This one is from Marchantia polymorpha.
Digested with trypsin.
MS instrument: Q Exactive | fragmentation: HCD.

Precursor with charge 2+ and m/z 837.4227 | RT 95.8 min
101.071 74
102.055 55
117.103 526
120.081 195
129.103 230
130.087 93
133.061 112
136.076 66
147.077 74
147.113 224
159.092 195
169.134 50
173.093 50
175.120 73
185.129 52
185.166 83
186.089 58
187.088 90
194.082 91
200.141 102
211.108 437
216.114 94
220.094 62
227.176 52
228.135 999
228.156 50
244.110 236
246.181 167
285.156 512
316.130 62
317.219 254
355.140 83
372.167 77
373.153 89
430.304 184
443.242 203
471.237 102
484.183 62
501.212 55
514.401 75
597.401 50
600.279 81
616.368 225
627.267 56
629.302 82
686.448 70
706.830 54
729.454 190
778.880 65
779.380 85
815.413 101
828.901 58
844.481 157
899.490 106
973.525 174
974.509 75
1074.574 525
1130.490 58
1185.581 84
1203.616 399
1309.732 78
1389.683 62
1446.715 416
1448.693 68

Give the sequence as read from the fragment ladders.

With a charge of 2+, the precursor at m/z 837.4227 amounts to 1672.831 Da as a neutral molecule.

The y series is read from the C-terminus and starts from water plus a proton (19.018):
y1 147.113: +128.095 = K
y2 246.181: +99.068 = V
y3 317.219: +71.038 = A
y4 430.304: +113.085 = L/I
y ion 616.368: +186.064 = possibly W, or A + D, or E + G (order not shown)
y ion 729.454: +113.086 = L/I
y ion 844.481: +115.027 = D
y ion 973.525: +129.044 = E
y ion 1074.574: +101.049 = T
y ion 1203.616: +129.042 = E
y ion 1389.683: +186.067 = W
y ion 1446.715: +57.032 = G
Mass difference, last y ion to MH+: 227.12 = possibly A + R, or L/I + N, or Q + V (order not shown)

b ions: N-terminus first, starting mass one proton (1.007):
b2 228.135: +227.128 = possibly A + R, or L/I + N, or Q + V (order not shown)
b3 285.156: +57.021 = G
b4 471.237: +186.081 = W
b5 600.279: +129.042 = E

These steps get as far as <227.128>GWETEDL<186.064>LAVK, leaving the gaps open. Read L as L or I.

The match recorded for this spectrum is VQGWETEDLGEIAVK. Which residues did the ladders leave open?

VQ weighs 227.127, for the gap of 227.128.
GE weighs 186.064, for the gap of 186.064.
The whole peptide comes to 1672.831 Da, against 1672.831 measured.

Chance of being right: 0.99
Marked peaks: b_2 (228.14), y_10 (1074.57), b_3 (285.16), b_2-NH3 (211.11), y_13 (1446.72), y_11 (1203.62), y_3 (317.22), GW internal (244.11), y_1-H2O (129.10), y_6 (616.37), y_1 (147.11), a_4 (443.24), imm(W) (159.09), y_7 (729.45), y_4 (430.30), y_9 (973.53), y_2 (246.18), y_8 (844.48), a_2 (200.14), b_4 (471.24), GW-CO internal (216.11), y_1-NH3 (130.09), GWE internal (373.15), y_14-NH3^2 (779.38), GWE-H2O internal (355.14), b_5 (600.28), QGW internal (372.17), imm(Q) (101.07), y_14-H2O^2 (778.88), y_12 (1389.68), WE internal (316.13), QG internal (186.09), QGWE internal (501.21), imm(E) (102.06), IA internal (185.13)